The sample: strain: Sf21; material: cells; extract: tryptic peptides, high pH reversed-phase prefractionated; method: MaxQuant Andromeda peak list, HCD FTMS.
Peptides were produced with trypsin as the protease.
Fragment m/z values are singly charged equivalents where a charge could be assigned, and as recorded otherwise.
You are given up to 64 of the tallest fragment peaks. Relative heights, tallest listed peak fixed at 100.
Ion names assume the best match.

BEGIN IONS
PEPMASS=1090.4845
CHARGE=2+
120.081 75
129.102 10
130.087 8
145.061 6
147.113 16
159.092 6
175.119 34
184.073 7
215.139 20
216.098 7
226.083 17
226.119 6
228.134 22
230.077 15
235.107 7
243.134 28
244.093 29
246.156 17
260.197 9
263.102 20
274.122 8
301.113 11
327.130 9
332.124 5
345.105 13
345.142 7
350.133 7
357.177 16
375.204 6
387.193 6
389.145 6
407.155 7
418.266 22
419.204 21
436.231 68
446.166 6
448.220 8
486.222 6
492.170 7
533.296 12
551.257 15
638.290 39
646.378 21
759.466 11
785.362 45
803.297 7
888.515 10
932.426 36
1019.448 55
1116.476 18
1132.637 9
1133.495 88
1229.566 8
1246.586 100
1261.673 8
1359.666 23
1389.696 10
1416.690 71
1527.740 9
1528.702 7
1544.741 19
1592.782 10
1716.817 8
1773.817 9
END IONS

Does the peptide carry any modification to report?
Yes, the following: oxidation to kynurenine on W18.

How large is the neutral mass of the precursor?
Computed: 2178.954 Da. Method: (m/z − 1.00728) × 2.

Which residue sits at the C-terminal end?
Arginine, i.e. R.

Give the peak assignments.
y1+ at 175.119, y2+ at 246.156, y3+ at 436.231, y4+ at 551.257, y5+ at 638.290, y6+ at 785.362, y7+ at 932.426, y9+ at 1133.495, y10+ at 1246.586, y11+ at 1359.666, y12+ at 1416.690, y13+ at 1544.741, y16+ at 1773.817, b2+ at 145.061, b4+ at 407.155, y3-NH3+ at 419.204, y9-NH3+ at 1116.476, y10-NH3+ at 1229.566, b3-H2O+ at 274.122, b4-H2O+ at 389.145, b5-H2O+ at 446.166, b9-H2O+ at 803.297, int. DQ-CO at 216.098, int. LN at 228.134, int. DGG at 230.077, int. SF at 235.107, int. DQ at 244.093, int. FD at 263.102, int. GDQ at 301.113, int. SFD-H2O at 332.124, int. DGGD at 345.105, int. SFD at 350.133, immonium F at 120.081, immonium W at 159.092

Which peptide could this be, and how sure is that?
GSFDGGDQGLLNSFFSDW[Trp->Kynurenin]AR (90%)

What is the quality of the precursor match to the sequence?
The expected m/z is 1090.4876, making the error -2.8 ppm.